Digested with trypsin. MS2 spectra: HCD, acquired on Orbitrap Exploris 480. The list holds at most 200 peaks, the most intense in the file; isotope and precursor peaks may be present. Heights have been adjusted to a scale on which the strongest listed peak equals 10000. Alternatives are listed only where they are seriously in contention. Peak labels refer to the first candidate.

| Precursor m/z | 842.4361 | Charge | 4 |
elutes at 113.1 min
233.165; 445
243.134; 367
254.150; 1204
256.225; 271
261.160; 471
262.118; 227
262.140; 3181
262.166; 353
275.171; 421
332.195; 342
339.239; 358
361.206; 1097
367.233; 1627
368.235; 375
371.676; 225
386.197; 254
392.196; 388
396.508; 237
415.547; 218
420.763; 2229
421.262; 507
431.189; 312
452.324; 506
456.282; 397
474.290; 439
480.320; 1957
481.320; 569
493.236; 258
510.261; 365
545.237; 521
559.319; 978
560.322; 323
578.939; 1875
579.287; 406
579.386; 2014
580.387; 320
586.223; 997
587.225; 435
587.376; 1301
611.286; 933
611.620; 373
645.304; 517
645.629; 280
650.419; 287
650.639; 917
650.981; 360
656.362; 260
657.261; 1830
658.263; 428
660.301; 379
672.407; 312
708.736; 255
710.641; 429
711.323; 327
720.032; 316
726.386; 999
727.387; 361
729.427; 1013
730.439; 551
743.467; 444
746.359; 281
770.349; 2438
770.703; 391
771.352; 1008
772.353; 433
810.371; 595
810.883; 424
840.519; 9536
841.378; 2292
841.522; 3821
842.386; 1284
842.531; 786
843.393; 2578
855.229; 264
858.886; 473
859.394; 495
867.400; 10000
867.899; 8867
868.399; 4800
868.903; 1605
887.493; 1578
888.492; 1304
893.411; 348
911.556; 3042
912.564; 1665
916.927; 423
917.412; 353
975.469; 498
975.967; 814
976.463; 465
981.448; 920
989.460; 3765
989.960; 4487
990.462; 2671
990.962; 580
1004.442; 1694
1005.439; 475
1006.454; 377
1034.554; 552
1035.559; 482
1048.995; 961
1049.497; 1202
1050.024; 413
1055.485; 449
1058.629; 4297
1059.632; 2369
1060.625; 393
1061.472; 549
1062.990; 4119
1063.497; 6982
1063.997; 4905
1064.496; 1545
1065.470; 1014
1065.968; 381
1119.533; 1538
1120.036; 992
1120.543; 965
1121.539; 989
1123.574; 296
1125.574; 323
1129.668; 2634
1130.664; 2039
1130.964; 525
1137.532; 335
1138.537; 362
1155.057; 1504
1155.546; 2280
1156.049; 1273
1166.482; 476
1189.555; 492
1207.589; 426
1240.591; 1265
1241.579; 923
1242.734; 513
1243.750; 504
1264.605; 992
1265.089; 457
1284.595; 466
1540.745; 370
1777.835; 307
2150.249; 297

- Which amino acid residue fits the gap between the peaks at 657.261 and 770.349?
  Gap: 113.088 | Match: leucine or isoleucine (L/I) | Residue mass: 113.084

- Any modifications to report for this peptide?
  Nope.

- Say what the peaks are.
  internal FI-CO = 233.165, internal PGV = 254.150, internal FI = 261.160, y2 = 262.140, internal FIA = 332.195, y3 = 361.206, internal PGVL = 367.233, internal PGVL 13C = 368.235, internal PFF = 392.196, y8++ = 420.763, y8++ 13C = 421.262, internal PGFE = 431.189, y9++ = 456.282, y4 = 474.290, internal PGVLL = 480.320, internal PGVLL 13C = 481.320, internal PGFEN = 545.237, internal PGVLLV = 579.386, internal PGVLLV 13C = 580.387, b5 = 586.223, b5 13C = 587.225, y5 = 587.376, b6 = 657.261, b6 13C = 658.263, y7 = 743.467, b7 = 770.349, b7 13C = 771.352, b7 13C2 = 772.353, b15++ = 810.371, y8 = 840.519, y8 13C = 841.522, y8 13C2 = 842.531, b16-NH3++ = 858.886, b16-NH3++ 13C = 859.394, b16++ = 867.400, b16++ 13C = 867.899, b16++ 13C2 = 868.399, b16++ 13C3 = 868.903, y9 = 911.556, y9 13C = 912.564, b18++ = 989.460, b18++ 13C = 989.960, b18++ 13C2 = 990.462, b18++ 13C3 = 990.962, b9 = 1004.442, b9 13C = 1005.439, y10 = 1058.629, y10 13C = 1059.632, b10 = 1061.472, b19++ = 1062.990, b19++ 13C = 1063.497, b19++ 13C2 = 1063.997, b19++ 13C3 = 1064.496, b20++ = 1119.533, b20++ 13C = 1120.036, b20++ 13C2 = 1120.543, y11 = 1129.668, y11 13C = 1130.664, b21++ = 1155.057, b11 = 1189.555, y12 = 1242.734

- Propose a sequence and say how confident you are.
  #1 FDDHAALAYGKPGFENPFFIAFAPGVLLVKD (99%)